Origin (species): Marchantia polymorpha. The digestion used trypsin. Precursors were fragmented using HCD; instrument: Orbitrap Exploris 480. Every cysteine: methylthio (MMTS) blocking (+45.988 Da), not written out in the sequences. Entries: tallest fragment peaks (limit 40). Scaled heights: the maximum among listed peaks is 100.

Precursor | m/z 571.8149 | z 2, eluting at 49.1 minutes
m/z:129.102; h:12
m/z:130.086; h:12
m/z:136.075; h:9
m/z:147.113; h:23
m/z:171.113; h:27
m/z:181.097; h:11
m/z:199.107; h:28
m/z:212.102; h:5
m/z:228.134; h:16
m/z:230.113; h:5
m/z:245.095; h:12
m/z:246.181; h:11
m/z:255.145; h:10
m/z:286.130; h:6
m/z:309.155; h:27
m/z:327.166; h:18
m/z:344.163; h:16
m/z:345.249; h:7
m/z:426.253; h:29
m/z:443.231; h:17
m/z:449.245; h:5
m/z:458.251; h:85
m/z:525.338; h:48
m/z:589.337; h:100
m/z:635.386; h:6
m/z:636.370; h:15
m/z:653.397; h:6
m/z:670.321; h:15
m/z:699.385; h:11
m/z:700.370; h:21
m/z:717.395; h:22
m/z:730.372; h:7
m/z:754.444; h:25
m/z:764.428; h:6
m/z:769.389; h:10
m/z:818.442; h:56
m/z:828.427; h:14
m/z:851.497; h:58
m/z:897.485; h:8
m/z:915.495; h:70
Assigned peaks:
y1 +K 147.113
y2 +V 246.181
y3 +V 345.249
y5 +PM(+15.99) 589.337
y6 +Q 717.395
y7 +T 818.442
y8 +P 915.495
y8²⁺ 458.251
b3 +GGL 228.134
y1-H2O 129.102
y1-NH3 130.086
y5-CH4SO 525.338
y6-CH4SO 653.397
y6-NH3 700.370
y7-CH4SO 754.444
y8-CH4SO 851.497
y8-H2O 897.485
y8-CH4SO²⁺ 426.253
y8-H2O²⁺ 449.245
int GL 171.113
int PT-H2O 181.097
int PT 199.107
int TQ-H2O 212.102
int TQ 230.113
int PM(+15.99) 245.095
int PTQ-H2O 309.155
int PTQ 327.166
int PM(+15.99)V 344.163
int PM(+15.99)VV 443.231
int PTQPM(+15.99)V 670.321
Matches:
- GGLPTQPM(+15.99)VVK (confident, 99%)
Chemical formula: C50H87N13O15S
Intensity explained: 89%
Bond coverage: 7 of 10
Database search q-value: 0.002
Measured neutral mass: 1141.615 Da
Order not shown by the fragments: G1-L3, P7-M8